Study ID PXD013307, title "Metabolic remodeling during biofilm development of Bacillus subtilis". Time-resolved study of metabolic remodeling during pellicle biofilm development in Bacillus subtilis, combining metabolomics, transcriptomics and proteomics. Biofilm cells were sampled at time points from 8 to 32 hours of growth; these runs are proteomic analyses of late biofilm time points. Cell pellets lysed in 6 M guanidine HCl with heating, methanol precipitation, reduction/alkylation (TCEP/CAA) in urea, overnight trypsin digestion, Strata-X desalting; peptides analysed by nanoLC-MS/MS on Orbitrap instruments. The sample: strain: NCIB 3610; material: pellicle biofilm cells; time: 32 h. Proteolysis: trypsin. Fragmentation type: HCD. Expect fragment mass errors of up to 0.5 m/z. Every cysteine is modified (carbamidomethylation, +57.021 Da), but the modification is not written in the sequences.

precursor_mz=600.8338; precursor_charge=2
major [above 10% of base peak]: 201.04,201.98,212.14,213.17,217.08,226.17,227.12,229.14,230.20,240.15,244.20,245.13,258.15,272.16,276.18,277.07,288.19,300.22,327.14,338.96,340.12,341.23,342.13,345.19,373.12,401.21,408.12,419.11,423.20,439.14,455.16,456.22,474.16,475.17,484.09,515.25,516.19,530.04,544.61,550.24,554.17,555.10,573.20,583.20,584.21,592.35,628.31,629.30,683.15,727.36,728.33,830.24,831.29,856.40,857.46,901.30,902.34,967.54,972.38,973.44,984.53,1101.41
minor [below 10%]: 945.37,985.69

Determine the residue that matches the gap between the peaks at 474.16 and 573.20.
That is a gap of 99.04, so it matches valine (V) (residue mass 99.07).

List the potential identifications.
* TDQEVLNILR [0.99]

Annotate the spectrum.
y2: 288.19
y3: 401.21
y4: 515.25
y5: 628.31
y6: 727.36
y7: 856.40
y8: 984.53
y9^2+: 550.24
b2: 217.08
b3: 345.19
b4: 474.16
b5: 573.20
y8-NH3: 967.54
b3-H2O: 327.14
b4 isotope: 475.17
y4 isotope: 516.19
y5 isotope: 629.30
y6 isotope: 728.33
y7 isotope: 857.46
y8 isotope: 985.69

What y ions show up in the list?
y2, y3, y4, y5, y6, y7, y8 and y9.

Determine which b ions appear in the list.
b2, b3, b4 and b5.

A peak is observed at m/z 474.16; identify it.
The peak at m/z 474.16 is b4: the first 4 residues (TDQE), charge 1+.